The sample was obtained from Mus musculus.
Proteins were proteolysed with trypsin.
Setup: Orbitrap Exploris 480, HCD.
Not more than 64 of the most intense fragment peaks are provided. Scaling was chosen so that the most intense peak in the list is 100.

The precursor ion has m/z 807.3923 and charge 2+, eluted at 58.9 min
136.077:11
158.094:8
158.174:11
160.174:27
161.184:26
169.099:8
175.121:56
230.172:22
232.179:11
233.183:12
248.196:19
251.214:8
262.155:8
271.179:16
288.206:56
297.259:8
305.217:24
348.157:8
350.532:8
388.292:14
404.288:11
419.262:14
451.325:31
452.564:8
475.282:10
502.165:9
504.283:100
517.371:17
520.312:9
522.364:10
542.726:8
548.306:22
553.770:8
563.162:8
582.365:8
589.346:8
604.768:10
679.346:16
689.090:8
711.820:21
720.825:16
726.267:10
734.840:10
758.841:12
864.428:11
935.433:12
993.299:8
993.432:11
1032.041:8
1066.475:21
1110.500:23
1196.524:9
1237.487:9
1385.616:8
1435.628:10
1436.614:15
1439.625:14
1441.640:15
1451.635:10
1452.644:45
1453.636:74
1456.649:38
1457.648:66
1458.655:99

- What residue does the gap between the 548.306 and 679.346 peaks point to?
  Spacing 131.040 -> methionine (M), residue mass 131.040.

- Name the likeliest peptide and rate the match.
  [+304.2071]-NEMQGMDSELR
Assignment confidence: 99%
Runners-up: nothing close

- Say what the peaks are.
  158.094 [y1-17], 175.121 [y1], 271.179 [y2-17], 288.206 [y2], 305.217 [tag ion], 419.262 [b1], 504.283 [y4], 520.312 [a2], 548.306 [b2], 679.346 [b3], 864.428 [b5], 935.433 [y8], 1066.475 [y9], 1110.500 [b7]

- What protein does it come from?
  Endoribonuclease Dicer (Dicer1, Q8R418), residues 1774 to 1784.

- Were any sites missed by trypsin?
  The peptide contains none.

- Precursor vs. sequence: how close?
  The mass error is +11.8 ppm, as the calculated m/z is 807.3828.